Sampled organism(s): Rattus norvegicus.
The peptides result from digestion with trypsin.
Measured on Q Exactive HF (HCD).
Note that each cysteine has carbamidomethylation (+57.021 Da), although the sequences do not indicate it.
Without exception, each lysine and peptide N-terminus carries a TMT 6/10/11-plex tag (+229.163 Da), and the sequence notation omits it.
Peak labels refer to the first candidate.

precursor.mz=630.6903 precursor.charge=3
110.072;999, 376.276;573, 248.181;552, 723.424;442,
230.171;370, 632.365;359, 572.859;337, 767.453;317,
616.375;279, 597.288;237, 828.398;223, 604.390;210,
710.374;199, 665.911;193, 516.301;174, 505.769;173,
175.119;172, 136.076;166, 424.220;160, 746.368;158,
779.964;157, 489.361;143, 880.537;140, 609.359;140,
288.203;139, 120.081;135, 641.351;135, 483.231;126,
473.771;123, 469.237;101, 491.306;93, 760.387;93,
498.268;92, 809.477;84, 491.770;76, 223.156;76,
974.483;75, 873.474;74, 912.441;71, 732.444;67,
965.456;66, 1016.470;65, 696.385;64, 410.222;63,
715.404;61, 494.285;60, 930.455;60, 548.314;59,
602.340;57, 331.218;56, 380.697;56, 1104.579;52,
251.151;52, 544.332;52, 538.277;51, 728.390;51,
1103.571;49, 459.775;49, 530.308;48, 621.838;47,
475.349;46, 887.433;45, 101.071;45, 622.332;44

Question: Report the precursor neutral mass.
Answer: The neutral mass is 1889.049 Da, from (m/z − 1.00728) × 3.

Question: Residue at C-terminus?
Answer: Lysine, K.

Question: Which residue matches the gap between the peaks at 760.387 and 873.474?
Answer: gap=113.087; residue=leucine or isoleucine (L/I); residue mass=113.084

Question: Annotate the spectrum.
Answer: 101.071 is immonium Q; 110.072 is immonium H; 136.076 is immonium Y; 230.171 is cleaved tag; 331.218 is b1; 376.276 is y1; 491.306 is y2; 505.769 is b7++; 516.301 is b3; 604.390 is y3; 609.359 is p-CH4SO+++; 696.385 is b5-CH4SO; 760.387 is b5; 767.453 is y4; 809.477 is b6-CH4SO; 873.474 is b6; 880.537 is y5

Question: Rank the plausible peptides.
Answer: TGQPM[Oxidation]IHIYLDK (99%)

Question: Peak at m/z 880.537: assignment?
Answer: The ion y5 gives the peak at m/z 880.537; it corresponds to the last 5 residues (IYLDK), charge 1+.

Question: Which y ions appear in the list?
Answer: y1, y2, y3, y4 and y5.